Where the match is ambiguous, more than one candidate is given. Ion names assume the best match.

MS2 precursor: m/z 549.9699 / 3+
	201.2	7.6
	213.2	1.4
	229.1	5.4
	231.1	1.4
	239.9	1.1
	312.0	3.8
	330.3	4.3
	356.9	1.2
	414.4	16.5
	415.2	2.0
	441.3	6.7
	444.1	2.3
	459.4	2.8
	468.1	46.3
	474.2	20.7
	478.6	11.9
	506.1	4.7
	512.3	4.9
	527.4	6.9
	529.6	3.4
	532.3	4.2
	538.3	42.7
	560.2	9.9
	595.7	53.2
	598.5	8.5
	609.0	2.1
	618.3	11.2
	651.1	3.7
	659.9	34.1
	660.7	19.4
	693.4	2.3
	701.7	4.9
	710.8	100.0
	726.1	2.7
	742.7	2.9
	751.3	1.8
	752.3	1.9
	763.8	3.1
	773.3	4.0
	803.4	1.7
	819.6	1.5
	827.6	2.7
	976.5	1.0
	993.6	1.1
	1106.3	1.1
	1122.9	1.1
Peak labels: 414.4 is y4, 527.4 is y5 +L, 598.5 is y6 +A, 827.6 is y8 +TQ, 478.6 is y9^2+ +K, 560.2 is y10^2+ +Y, 595.7 is y11^2+ +A, 659.9 is y12^2+ +E, 710.8 is y13^2+ +T, 474.2 is y13^3+, 229.1 is b2 +DL, 330.3 is b3 +T, 459.4 is b4 +E, 693.4 is b6 +AY, 618.3 is b11^2+, 651.1 is y12-18^2+, 468.1 is y13-18^3+, 441.3 is b4-18, 512.3 is b5-18, 609.0 is b11-18^2+, 201.2 is a2
Putative IDs:
  DLTEAYKTQALGPLK, very high, 99%
Calculated monoisotopic mass: 1646.8879 Da
Precursor mass error: -0.0 ppm
Explained intensity: 76%
Backbone bonds with an ion: 9 of 14
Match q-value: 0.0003
Protein: Nuclear receptor corepressor 2 (NCOR2, Q9Y618)
Position in protein: 1392-1406
Protein's organism: Homo sapiens
Measured neutral mass: 1646.888 Da

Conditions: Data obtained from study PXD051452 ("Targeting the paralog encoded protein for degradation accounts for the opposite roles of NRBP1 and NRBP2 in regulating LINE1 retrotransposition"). The origin of the sample is Homo sapiens. Sample details: strain: MCF-7; material: cells; extract: immunoprecipitate, in-gel trypsin digest. Digestion was done with trypsin. Fragments were measured at unit resolution, so match them within 0.5 m/z.